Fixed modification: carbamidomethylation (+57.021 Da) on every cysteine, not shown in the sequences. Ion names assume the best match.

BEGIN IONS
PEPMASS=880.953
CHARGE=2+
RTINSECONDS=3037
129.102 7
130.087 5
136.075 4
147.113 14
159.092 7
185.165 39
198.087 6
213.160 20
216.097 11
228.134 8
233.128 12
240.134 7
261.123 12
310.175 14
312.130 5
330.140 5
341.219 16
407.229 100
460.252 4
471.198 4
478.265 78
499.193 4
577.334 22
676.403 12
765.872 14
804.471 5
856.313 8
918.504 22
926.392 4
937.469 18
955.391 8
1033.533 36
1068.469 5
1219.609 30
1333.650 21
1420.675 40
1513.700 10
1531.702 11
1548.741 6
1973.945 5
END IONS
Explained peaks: 147.113 y1, 310.175 y2, 407.229 y3, 478.265 y4, 577.334 y5, 676.403 y6, 918.504 y8, 1033.533 y9, 1219.609 y10, 1333.650 y11, 1420.675 y12, 1548.741 y13, 213.160 b2, 341.219 b3, 129.102 y1-H2O, 130.087 y1-NH3, 460.252 y4-H2O, 765.872 y13-H2O^2, 1068.469 b9-NH3, 185.165 a2, 198.087 int QS-H2O, 216.097 int QS, 228.134 int VQ, 233.128 int PY-CO, 261.123 int PY, 312.130 int QSN-H2O, 330.140 int QSN, 136.075 immonium Y, 159.092 immonium W
Likeliest peptide: LVQSNWDNQVVAPYK
Assignment confidence: 99%
Mods: none | Formula: C80H121N21O24 | Cleavages seen: 12 of 14 | Stretches of unproven order: L1-V2, N8-Q9

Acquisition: Derived from Sordaria macrospora. Recorded for this sample: strain: R19027 (wild type); genotype: wild type; genome: PRJNA391581; material: mycelium; time: 7 days; medium: BMM liquid medium; method: trypsin digestion, pH 8. Digestion enzyme: trypsin.